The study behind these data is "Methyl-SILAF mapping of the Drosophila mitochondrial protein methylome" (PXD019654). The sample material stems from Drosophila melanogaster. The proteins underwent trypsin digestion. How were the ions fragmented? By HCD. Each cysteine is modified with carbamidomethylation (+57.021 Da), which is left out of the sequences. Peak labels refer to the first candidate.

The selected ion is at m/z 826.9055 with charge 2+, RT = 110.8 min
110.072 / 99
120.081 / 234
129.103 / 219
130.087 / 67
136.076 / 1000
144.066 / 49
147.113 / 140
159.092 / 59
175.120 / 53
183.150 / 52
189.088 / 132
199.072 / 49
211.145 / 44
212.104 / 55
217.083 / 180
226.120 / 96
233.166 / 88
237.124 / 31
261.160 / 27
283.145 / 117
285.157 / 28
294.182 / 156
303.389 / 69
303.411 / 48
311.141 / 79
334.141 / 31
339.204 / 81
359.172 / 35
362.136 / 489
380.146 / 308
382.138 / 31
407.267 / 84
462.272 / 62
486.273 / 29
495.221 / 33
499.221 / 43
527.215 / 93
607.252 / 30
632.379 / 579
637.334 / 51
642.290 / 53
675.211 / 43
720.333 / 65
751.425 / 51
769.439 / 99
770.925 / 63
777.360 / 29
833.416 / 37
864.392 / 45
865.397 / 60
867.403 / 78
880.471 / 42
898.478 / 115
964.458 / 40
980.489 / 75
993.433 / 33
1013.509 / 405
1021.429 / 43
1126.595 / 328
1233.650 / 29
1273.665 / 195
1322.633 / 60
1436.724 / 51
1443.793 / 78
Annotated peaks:
* 147.11 = y1
* 294.18 = y2
* 407.27 = y3
* 632.38 = y5
* 769.44 = y6
* 898.48 = y7
* 1013.51 = y8
* 1126.60 = y9
* 1273.67 = y10
* 637.33 = y10++
* 1436.72 = y11
* 217.08 = b2
* 380.15 = b3
* 527.22 = b4
* 1021.43 = b8
* 129.10 = y1-H2O
* 130.09 = y1-NH3
* 880.47 = y7-H2O
* 199.07 = b2-H2O
* 362.14 = b3-H2O
* 189.09 = a2
* 499.22 = a4
* 993.43 = a8
* 226.12 = internal PQ
* 233.17 = internal FI-CO
* 261.16 = internal FI
* 283.15 = internal YF-CO
* 311.14 = internal YF
* 339.20 = internal PQL
* 382.14 = internal DEH
* 486.27 = internal PQLF
* 495.22 = internal IDEH
* 110.07 = H immonium
* 120.08 = F immonium
* 136.08 = Y immonium
Top candidate: DTYFIDEHPQLFK
Estimated confidence: 0.99
Lower-ranked matches: none in contention
Modifications: none
Monoisotopic mass: 1651.7882 Da
Mass error: +5.0 ppm
Explained intensity: 80%
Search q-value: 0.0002
Protein match: Pyruvate carboxylase (Pcb, Q0E9E2)
Residues: 479-491
Order taken from the database: D1-T2, P9-Q10